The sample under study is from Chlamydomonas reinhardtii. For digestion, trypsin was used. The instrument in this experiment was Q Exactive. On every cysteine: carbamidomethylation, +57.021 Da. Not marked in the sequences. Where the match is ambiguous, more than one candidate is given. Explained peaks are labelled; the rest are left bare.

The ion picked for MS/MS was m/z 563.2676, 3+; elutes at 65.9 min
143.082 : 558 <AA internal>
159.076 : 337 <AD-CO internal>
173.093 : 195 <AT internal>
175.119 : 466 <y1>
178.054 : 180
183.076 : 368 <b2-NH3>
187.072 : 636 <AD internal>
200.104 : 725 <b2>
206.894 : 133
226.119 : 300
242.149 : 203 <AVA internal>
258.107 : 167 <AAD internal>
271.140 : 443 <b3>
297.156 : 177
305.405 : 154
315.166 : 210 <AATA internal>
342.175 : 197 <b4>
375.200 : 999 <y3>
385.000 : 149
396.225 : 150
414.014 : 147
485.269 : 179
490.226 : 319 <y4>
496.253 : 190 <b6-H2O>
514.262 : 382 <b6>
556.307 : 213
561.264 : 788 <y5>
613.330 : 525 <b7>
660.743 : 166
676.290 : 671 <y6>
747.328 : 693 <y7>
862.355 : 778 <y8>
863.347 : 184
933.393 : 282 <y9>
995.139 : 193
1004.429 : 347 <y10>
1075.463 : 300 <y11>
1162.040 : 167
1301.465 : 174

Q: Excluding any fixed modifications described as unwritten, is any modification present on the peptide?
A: The answer is no.

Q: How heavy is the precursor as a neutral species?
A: 1686.781 Da, where the mass equals 3 times (m/z − 1.00728).

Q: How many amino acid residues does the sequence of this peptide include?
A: The peptide has 18 residues.

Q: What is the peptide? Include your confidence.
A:
#1 AQAATAVAAADADADAER: near certain

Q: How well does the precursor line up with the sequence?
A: With a calculated m/z of 563.2676, the error comes to 0.0 ppm.